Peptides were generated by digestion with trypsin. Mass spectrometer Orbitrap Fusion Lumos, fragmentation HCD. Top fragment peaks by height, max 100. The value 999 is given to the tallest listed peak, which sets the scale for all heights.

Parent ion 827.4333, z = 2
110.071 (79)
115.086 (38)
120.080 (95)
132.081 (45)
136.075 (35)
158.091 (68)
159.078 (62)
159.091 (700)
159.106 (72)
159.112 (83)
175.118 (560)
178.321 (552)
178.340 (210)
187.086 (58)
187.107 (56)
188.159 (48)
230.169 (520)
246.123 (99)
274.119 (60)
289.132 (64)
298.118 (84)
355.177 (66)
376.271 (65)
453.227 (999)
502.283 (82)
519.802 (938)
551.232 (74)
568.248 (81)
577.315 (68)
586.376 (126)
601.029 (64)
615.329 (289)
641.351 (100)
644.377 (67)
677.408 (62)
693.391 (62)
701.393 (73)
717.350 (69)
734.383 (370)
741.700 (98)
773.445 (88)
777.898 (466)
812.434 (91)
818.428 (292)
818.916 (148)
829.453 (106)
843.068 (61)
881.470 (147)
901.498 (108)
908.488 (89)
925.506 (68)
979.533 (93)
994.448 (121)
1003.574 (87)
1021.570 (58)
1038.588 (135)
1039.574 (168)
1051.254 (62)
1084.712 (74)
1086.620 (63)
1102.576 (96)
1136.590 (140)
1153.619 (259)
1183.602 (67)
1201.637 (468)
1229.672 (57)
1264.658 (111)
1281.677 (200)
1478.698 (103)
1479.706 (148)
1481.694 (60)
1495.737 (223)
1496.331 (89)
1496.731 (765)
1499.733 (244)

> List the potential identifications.
VSWQDLK(+229.16)DFMR
Confidence in the match: firm

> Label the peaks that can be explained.
453.227	y3
519.802	y6^2+
159.091	Imm-W
175.118	y1
230.169	intact tag
1201.637	b8
777.898	y10^2+
734.383	y9^2+
818.428	parent-H2O^2+
1153.619	y7
1281.677	y8
818.916	parent-NH3^2+
1136.590	y7-NH3
1038.588	y6
586.376	int. DLK(+229.16)
1264.658	y8-NH3
641.351	y8^2+
246.123	int. SW-CO
120.080	Imm-F
908.488	y5-NH3
159.112	a2
568.248	y4
551.232	y4-NH3
925.506	y5
158.091	y1-NH3
577.315	y7^2+
355.177	b3-H2O
289.132	y2-NH3
1086.620	b7
274.119	int. SW
1021.570	y6-NH3
187.107	b2

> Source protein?
Serine/arginine-rich splicing factor 5 (SRSF5, Q13243), residues 119 to 129.